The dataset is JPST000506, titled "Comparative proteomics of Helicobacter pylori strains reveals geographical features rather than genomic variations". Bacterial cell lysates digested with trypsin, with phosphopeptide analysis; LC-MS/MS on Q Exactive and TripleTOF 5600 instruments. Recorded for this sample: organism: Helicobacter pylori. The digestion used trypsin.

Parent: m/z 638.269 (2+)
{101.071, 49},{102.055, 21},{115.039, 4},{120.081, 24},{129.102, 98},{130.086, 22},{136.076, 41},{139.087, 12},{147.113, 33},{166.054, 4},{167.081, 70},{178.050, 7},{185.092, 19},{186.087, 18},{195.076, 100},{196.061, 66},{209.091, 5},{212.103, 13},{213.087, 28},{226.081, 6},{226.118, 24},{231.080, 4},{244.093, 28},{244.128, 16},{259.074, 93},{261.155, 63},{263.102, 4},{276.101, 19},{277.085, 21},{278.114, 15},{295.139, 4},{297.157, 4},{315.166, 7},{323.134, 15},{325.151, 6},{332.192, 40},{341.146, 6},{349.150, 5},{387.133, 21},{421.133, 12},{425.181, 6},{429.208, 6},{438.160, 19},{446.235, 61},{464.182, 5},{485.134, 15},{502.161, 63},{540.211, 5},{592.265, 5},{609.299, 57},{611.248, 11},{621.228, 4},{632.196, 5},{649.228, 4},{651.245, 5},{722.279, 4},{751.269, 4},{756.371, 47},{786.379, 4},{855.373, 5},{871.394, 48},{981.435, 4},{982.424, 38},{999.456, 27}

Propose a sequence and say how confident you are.
EM(+15.99)QDFYNANK, near certain, 99%

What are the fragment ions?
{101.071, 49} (immonium Q),{102.055, 21} (a1),{115.039, 4} (none),{120.081, 24} (immonium F),{129.102, 98} (y1-H2O),{130.086, 22} (y1-NH3),{136.076, 41} (immonium Y),{139.087, 12} (none),{147.113, 33} (y1),{166.054, 4} (none),{167.081, 70} (none),{178.050, 7} (none),{185.092, 19} (none),{186.087, 18} (NA internal),{195.076, 100} (none),{196.061, 66} (none),{209.091, 5} (none),{212.103, 13} (none),{213.087, 28} (b2-CH4SO),{226.081, 6} (none),{226.118, 24} (none),{231.080, 4} (none),{244.093, 28} (QD internal),{244.128, 16} (y2-NH3),{259.074, 93} (b2-H2O),{261.155, 63} (y2),{263.102, 4} (DF internal),{276.101, 19} (M(+15.99)Q internal),{277.085, 21} (b2),{278.114, 15} (YN internal),{295.139, 4} (none),{297.157, 4} (none),{315.166, 7} (y3-NH3),{323.134, 15} (none),{325.151, 6} (none),{332.192, 40} (y3),{341.146, 6} (b3-CH4SO),{349.150, 5} (YNA internal),{387.133, 21} (b3-H2O),{421.133, 12} (none),{425.181, 6} (FYN internal),{429.208, 6} (y4-NH3),{438.160, 19} (none),{446.235, 61} (y4),{464.182, 5} (none),{485.134, 15} (none),{502.161, 63} (b4-H2O),{540.211, 5} (DFYN internal),{592.265, 5} (none),{609.299, 57} (y5),{611.248, 11} (none),{621.228, 4} (none),{632.196, 5} (none),{649.228, 4} (b5-H2O),{651.245, 5} (none),{722.279, 4} (none),{751.269, 4} (none),{756.371, 47} (y6),{786.379, 4} (none),{855.373, 5} (none),{871.394, 48} (y7),{981.435, 4} (y8-H2O),{982.424, 38} (y8-NH3),{999.456, 27} (y8)

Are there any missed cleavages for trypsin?
None.

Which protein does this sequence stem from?
Putative peptidyl-prolyl cis-trans isomerase HP_0175 (HP_0175, P56112, Helicobacter pylori), residues 139 to 148.

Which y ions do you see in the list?
y1, y2, y3, y4, y5, y6, y7 and y8.